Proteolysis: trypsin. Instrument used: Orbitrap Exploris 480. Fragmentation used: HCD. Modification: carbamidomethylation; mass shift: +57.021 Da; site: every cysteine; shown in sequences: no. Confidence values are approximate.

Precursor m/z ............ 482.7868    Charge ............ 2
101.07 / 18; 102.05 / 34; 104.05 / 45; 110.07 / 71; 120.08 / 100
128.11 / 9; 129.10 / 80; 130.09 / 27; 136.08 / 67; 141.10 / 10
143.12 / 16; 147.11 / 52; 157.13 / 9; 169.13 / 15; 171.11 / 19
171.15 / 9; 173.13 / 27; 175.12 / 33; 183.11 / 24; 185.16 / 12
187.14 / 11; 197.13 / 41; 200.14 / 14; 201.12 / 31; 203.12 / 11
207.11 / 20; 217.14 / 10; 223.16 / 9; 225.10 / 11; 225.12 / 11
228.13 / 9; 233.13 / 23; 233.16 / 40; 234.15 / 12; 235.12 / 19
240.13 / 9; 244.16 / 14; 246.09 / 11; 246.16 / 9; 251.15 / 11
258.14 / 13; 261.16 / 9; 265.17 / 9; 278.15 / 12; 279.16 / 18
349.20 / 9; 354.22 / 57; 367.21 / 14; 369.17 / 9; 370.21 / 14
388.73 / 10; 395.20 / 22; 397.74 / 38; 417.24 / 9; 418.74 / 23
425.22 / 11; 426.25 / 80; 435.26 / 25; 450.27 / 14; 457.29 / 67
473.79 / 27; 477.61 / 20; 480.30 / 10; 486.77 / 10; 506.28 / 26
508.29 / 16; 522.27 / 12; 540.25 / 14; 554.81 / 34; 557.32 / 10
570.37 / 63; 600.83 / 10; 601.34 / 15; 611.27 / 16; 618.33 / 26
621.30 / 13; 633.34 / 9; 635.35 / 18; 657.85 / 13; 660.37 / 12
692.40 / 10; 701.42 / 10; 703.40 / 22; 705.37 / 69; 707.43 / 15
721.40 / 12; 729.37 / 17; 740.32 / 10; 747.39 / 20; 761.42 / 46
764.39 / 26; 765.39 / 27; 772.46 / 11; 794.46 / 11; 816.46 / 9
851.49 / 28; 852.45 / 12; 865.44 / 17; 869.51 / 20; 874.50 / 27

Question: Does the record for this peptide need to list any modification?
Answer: No modification to report.

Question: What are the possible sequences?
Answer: IGSHLGRPK
P(correct): 99%
Runners-up: none

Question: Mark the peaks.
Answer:
m/z 110.07: Imm-H
m/z 129.10: y1-H2O
m/z 130.09: y1-NH3
m/z 143.12: a2
m/z 147.11: y1
m/z 171.11: b2
m/z 240.13: b3-H2O
m/z 244.16: y2
m/z 258.14: b3
m/z 354.22: y6 2+
m/z 367.21: a4
m/z 388.73: y7-H2O 2+
m/z 395.20: b4
m/z 397.74: y7 2+
m/z 417.24: y8-H2O 2+
m/z 426.25: y8 2+
m/z 457.29: y4
m/z 473.79: precursor-H2O 2+
m/z 508.29: b5
m/z 570.37: y5
m/z 703.40: b7-H2O
m/z 707.43: y6
m/z 721.40: b7
m/z 794.46: y7
m/z 851.49: y8

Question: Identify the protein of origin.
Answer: Phosphoglycerate kinase (pgk, Q8A753, Bacteroides thetaiotaomicron), residues 55 to 63; it is shared, with other genes numbering 3.